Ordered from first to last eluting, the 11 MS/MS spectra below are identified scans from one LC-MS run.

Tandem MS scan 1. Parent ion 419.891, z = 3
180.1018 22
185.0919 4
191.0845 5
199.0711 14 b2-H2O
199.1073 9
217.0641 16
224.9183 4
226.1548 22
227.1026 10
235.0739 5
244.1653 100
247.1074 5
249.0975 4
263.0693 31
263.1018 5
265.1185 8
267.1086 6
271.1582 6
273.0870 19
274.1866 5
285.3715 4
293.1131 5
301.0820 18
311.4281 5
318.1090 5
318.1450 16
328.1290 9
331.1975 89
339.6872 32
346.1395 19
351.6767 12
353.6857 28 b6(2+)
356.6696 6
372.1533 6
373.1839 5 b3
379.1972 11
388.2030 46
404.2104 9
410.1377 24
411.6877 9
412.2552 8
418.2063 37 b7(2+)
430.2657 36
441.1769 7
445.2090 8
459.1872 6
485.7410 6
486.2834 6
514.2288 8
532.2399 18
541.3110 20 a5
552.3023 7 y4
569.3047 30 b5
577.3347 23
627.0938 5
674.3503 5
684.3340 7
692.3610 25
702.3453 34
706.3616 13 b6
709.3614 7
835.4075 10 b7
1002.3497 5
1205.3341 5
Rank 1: SERPVHEYIK (90%)
Modifications: none
Intensity explained: 17%
Protein match: Phosphate-specific transport system accessory protein PhoU (phoU, Q8KDZ4)
Residues: 2-11
Organism: Chlorobaculum tepidum
Residues the ladder does not order: S1-R3, P4-V5, Y8-K10
Further peaks fit a co-eluting peptide: M[Oxidation]DFVSPK [z=2] - 244.1653 -> y2; 263.0693 -> b2; 331.1975 -> y3; 410.1377 -> b3; 430.2657 -> y4; 577.3347 -> y5; 692.3610 -> y6

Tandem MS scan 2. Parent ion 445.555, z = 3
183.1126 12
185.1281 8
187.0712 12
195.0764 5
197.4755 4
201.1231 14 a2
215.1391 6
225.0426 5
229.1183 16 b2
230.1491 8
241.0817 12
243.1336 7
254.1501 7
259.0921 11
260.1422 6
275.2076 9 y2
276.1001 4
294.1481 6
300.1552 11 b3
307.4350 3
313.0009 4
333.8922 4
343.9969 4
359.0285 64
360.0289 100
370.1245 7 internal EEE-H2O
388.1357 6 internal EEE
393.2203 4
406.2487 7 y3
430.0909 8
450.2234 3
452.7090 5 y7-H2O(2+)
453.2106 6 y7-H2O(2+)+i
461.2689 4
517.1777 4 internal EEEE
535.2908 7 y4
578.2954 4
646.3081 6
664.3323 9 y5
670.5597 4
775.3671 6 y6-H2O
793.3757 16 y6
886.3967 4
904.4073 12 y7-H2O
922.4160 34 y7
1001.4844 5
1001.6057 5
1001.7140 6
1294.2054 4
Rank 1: LDAIEEEEMKK (99%)
Modifications: none
Intensity explained: 32%
Protein match: Small ribosomal subunit protein uS3 (rpsC, Q8KAH8)
Residues: 214-224
Organism: Chlorobaculum tepidum
Residues the ladder does not order: L1-D2

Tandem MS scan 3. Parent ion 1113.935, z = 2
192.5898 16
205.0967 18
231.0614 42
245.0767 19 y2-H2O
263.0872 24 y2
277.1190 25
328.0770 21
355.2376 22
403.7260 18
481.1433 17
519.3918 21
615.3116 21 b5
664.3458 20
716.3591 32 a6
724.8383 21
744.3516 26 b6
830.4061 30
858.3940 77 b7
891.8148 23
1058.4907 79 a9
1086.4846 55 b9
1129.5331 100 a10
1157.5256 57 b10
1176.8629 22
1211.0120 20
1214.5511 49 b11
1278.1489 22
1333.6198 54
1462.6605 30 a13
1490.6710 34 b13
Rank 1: TEDLRENPMAGFEEDDDDE (90%)
Modifications: none
Intensity explained: 59%
Protein match: DsrK protein (dsrK, Q8KAC0)
Residues: 532-550
Organism: Chlorobaculum tepidum
Residues the ladder does not order: T1-R5, P8-M9, F12-E13, E14-D17, D18-E19

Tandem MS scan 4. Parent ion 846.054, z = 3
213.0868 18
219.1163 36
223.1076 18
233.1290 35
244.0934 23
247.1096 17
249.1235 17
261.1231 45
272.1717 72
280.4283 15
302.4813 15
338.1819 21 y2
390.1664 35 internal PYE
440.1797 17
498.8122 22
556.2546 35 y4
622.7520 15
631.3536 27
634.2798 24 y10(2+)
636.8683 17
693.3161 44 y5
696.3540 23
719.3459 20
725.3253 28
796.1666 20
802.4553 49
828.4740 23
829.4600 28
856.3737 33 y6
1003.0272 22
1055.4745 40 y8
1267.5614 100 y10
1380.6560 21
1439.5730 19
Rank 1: TSKPYEIFTSDPDAQYHSMYR (90%)
Modifications: none
Intensity explained: 33%
Protein match: 3-isopropylmalate dehydratase, large subunit, putative (CT0614, Q8KER8)
Residues: 247-267
Organism: Chlorobaculum tepidum
Residues the ladder does not order: T1-D11, P12-D13, A14-Q15, S18-M19, Y20-R21

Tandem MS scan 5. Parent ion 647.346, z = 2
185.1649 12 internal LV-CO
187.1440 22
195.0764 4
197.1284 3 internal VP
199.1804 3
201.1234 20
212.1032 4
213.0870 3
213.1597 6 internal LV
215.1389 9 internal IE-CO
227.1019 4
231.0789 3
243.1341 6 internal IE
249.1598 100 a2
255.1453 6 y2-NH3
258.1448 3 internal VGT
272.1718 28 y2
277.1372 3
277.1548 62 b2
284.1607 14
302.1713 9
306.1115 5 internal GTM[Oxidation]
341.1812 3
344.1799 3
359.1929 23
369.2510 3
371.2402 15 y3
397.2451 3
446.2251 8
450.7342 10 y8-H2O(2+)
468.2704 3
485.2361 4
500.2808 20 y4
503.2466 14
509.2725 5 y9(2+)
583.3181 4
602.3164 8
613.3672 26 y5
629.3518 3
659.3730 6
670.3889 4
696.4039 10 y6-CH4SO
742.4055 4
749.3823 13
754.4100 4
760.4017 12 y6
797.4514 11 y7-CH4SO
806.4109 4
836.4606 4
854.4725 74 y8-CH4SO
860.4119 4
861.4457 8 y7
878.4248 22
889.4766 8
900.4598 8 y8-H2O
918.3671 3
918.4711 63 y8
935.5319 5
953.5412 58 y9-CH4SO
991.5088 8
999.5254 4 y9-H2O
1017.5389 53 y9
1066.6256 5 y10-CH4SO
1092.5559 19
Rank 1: YLVGTM[Oxidation]IEVPR (99%)
Modifications: oxidation on M6
Intensity explained: 69%
Protein match: Pyruvate, phosphate dikinase (ppd, Q8KBV0)
Residues: 781-791
Organism: Chlorobaculum tepidum
Residues the ladder does not order: Y1-L2, P10-R11
Further peaks fit a co-eluting peptide: SITIEFVGSPDK [z=2] - 201.1234 -> b2; 302.1713 -> b3; 359.1929 -> y3; 446.2251 -> y4; 503.2466 -> y5; 602.3164 -> y6; 749.3823 -> y7; 878.4248 -> y8; 991.5088 -> y9; 1092.5559 -> y10

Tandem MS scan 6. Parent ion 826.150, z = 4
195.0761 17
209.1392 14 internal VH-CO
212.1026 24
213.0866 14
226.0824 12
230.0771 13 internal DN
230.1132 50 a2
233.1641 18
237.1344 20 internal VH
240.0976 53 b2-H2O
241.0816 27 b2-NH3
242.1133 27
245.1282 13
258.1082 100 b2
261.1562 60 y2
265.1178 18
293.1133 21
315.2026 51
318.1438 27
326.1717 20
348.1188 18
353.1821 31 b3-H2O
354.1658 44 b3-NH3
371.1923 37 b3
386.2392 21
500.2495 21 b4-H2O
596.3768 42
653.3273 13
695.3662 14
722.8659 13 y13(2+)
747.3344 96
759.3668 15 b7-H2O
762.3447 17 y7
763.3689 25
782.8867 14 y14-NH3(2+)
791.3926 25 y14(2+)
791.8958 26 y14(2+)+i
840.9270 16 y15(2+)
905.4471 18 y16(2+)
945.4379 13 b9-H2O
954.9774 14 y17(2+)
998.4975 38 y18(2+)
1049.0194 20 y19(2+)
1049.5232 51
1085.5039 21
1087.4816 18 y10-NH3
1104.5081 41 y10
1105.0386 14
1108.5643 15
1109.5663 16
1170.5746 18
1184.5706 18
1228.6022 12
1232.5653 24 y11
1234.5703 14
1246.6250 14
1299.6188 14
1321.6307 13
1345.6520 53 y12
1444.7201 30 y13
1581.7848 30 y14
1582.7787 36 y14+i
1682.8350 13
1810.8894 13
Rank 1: QEIFSTAADNQTSVEVHVLQGERPMASDNK (90%)
Modifications: none
Intensity explained: 56%
Protein match: Chaperone protein DnaK (dnaK, Q8KEP3)
Residues: 416-445
Organism: Chlorobaculum tepidum
Residues the ladder does not order: Q1-E2, F4-Q11, G21-R23, P24-D28, N29-K30

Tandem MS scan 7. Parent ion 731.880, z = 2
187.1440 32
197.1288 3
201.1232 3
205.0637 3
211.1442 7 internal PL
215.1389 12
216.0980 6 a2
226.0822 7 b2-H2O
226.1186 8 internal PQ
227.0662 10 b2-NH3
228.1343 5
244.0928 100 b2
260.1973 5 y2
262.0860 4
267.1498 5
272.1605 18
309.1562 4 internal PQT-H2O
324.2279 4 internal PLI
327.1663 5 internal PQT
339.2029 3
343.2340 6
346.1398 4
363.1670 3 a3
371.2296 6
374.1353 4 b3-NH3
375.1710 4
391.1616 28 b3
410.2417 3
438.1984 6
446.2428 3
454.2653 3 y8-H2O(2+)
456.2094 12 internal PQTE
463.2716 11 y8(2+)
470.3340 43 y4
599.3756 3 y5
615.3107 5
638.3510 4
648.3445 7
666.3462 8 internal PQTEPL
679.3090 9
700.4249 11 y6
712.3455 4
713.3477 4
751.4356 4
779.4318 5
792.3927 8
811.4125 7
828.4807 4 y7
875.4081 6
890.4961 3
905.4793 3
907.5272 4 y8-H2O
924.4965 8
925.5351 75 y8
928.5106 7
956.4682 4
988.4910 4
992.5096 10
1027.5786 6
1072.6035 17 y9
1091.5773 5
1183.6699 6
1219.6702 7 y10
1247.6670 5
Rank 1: DQFFPQTEPLIK (99%)
Modifications: none
Intensity explained: 62%
Protein match: Hydrogenase/sulfur reductase, beta subunit (hydB-2, Q8KD08)
Residues: 58-69
Organism: Chlorobaculum tepidum
Residues the ladder does not order: D1-Q2, P9-L10, I11-K12

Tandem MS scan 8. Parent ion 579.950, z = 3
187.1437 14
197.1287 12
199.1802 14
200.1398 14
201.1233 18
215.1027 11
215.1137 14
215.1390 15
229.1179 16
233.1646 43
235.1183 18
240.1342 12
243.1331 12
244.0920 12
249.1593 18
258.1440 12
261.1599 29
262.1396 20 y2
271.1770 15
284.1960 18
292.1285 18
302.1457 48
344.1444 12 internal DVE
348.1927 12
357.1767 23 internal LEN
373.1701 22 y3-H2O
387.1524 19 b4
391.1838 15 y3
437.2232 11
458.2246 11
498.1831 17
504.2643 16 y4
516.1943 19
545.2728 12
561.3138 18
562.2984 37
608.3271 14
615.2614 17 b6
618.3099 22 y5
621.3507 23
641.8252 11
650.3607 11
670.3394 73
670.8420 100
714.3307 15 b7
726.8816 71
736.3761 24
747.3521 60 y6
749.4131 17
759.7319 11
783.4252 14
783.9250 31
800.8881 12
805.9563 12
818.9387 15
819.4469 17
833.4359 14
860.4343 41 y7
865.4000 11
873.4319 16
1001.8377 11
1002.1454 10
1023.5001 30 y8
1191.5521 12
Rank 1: VGDDVEVYLENIEDK with an M+1 precursor (90%)
Modifications: none
Intensity explained: 23%
Residues the ladder does not order: V1-D4, V5-E6, D14-K15

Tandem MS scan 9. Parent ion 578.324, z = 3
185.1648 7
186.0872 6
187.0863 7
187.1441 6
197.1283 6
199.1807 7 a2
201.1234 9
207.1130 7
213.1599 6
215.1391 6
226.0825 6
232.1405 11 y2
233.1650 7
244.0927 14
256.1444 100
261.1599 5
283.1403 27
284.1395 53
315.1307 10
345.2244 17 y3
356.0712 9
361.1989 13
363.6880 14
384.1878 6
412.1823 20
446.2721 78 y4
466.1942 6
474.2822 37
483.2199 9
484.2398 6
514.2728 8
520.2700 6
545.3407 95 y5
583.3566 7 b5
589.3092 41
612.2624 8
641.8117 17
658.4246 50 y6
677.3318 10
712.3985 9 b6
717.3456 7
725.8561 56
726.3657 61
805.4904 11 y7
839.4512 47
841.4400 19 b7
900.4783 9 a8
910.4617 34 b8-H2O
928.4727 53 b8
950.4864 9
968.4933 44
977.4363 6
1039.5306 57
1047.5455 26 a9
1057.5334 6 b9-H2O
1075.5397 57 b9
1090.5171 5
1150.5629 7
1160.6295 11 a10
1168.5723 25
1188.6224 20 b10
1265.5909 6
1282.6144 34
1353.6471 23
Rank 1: IIRAEEESFLVTLGR (99%)
Modifications: none
Intensity explained: 37%
Protein match: Alanine--tRNA ligase (alaS, Q8KG04)
Residues: 352-366
Organism: Chlorobaculum tepidum
Residues the ladder does not order: I1-E5, G14-R15

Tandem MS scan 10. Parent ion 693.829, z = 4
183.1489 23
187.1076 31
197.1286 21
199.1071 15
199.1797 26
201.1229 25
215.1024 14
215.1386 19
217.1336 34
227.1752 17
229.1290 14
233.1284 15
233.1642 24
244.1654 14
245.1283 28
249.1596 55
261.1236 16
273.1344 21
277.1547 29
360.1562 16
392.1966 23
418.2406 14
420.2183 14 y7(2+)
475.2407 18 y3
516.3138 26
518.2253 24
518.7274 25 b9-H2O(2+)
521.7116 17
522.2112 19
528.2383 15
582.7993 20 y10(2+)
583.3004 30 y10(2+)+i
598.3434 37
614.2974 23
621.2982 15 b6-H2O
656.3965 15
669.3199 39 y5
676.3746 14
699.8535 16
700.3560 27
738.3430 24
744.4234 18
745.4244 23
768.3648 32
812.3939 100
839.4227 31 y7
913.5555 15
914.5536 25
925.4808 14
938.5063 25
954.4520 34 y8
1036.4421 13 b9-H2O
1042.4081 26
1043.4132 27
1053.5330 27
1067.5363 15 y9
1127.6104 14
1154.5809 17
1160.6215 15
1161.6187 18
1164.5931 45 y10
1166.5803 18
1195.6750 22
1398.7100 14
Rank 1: ETHATVHYDPFFYPLDGIGHWNR (90%)
Modifications: none
Intensity explained: 20%
Protein match: FAD-binding PCMH-type domain-containing protein (CT0170, Q8KG00)
Residues: 276-298
Organism: Chlorobaculum tepidum
Residues the ladder does not order: E1-Y13, G17-I18, G19-H20, W21-R23

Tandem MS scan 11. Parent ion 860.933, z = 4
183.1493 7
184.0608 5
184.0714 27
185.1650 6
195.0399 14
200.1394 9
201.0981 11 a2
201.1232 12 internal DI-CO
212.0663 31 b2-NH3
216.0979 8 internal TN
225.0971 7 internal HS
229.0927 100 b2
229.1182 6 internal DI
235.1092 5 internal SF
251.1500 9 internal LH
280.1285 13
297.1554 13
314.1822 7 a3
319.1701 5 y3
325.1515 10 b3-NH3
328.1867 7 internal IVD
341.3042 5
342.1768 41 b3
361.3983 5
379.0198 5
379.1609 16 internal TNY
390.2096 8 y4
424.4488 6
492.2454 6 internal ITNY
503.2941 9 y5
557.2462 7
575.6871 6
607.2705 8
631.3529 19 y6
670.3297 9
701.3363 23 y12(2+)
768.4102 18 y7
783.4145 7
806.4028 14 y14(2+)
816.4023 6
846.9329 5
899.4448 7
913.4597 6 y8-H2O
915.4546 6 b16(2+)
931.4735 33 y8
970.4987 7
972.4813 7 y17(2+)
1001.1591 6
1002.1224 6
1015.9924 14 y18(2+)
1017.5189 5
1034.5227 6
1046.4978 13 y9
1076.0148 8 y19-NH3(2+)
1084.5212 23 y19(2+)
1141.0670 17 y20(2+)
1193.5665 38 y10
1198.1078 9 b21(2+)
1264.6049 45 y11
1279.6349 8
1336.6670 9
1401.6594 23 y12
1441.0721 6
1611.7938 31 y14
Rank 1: NNIVDITNYILHSFGQPLHAFDYHQLAGSR (99%)
Modifications: none
Intensity explained: 74%
Protein match: Phenylalanine--tRNA ligase beta subunit (pheT, Q8KEF9)
Residues: 247-276
Organism: Chlorobaculum tepidum
Residues the ladder does not order: V4-I10, F14-Q16, P17-L18, G28-R30

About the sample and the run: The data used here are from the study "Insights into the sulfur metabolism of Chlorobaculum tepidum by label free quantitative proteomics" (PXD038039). The biological source of the sample is Chlorobaculum tepidum TLS. The sample: material: whole cell lysate; time: 20 hours post incubation. The protein sample was treated with trypsin for digestion. Fragmented using HCD.